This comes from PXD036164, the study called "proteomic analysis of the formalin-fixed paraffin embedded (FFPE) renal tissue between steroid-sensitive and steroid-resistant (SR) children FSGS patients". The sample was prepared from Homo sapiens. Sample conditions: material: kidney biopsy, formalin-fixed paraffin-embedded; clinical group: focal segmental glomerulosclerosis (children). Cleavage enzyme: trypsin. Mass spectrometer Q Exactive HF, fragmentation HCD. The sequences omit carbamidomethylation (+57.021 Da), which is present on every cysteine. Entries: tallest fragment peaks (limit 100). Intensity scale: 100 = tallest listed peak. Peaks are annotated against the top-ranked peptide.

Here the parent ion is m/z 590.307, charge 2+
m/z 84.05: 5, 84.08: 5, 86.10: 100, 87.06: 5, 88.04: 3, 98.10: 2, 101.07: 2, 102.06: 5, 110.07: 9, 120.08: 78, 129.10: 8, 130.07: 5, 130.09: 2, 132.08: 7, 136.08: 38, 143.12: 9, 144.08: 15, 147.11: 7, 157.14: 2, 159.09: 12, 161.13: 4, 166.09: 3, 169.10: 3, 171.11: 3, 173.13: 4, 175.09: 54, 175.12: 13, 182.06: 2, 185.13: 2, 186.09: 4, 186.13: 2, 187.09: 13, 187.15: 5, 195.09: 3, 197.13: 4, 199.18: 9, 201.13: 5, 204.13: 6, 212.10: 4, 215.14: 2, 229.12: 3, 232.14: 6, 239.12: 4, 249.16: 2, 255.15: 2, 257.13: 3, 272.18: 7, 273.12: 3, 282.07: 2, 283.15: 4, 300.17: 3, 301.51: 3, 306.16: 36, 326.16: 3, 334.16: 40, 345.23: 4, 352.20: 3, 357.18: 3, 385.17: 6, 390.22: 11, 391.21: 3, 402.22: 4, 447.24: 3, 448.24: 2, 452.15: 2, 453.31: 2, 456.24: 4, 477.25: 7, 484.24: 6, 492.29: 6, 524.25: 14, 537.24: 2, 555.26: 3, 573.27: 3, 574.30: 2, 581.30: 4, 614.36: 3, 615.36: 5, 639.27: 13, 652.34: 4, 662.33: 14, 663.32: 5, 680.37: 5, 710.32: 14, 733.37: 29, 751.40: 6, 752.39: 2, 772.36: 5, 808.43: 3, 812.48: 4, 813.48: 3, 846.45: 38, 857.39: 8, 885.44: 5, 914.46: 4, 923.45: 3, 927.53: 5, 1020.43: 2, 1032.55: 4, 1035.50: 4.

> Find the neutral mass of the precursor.
With 1.00728 as the proton mass, (m/z − 1.00728) × 2 = 1178.599 Da.

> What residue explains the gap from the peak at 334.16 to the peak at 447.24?
Difference 113.08, in line with leucine or isoleucine (L/I) (residue mass 113.08).

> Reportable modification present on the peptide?
No, none to report.

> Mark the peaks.
147.11  y1 +K
204.13  y2 +G
390.22  y3 +W
477.25  y4 +S
662.33  y6 +AN
733.37  y7 +A
846.45  y8 +I
1032.55  y9 +W
334.16  b2 +FW
447.24  b3 +I
129.10  y1-H2O
130.09  y1-NH3
186.13  y2-H2O
573.27  y5-H2O
306.16  a2
581.30  precursor-H2O 2+
157.14  internal IA-CO
185.13  internal IA
186.09  internal AN
273.12  internal ANS
84.08  imm K-NH3
86.10  imm L/I
87.06  imm N
120.08  imm F
159.09  imm W

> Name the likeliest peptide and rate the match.
FWIAANSWGK [high, 99%]
Likely interfering peptide: APVPTGEVYFADSFDR, charge 3, m/z 590.96; its peaks: b2 169.10, y1 175.12, y4 524.25, b7 652.34, y6 710.32, b8 751.40, y7 857.39